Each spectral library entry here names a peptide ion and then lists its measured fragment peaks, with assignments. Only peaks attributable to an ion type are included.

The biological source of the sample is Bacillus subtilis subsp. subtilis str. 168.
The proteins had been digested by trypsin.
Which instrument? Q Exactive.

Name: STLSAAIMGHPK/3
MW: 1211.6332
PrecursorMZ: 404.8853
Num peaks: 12
110.073 705 imm. H
129.103 631 y1-H2O
130.087 510 y1-NH3
147.114 999 y1
161.093 531 a2
189.088 337 b2
244.167 983 y2
326.131 528 internal MGH
343.201 269 internal LSAA
438.248 304 y4
569.291 753 y5
753.408 267 y7
Confidence: confident

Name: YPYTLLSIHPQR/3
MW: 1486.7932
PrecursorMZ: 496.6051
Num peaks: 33
110.072 357 imm. H
136.076 999 imm. Y
173.129 27 internal LS-CO
175.119 160 y1
187.144 166 internal TL-CO
197.129 40 internal TL-H2O
199.181 37 internal LL-CO
201.123 31 internal LS
215.139 158 internal TL
226.119 16 internal PQ
227.176 29 internal LL
233.129 420 a2
237.124 45 internal YT-CO
247.108 62 internal YT-H2O
261.123 168 b2
265.118 55 internal YT
269.148 51 y4^2
303.178 26 y2
338.181 20 internal SIH
344.161 40 internal PYT-H2O
362.171 82 internal PYT
369.208 40 y6^2
383.203 32 y3-NH3
400.231 526 y3
532.817 36 y9^2
537.290 236 y4
614.343 34 y10^2
650.374 66 y5
737.407 320 y6
850.491 274 y7
963.575 119 y8
1064.625 44 y9
1324.745 42 y11
Confidence: confident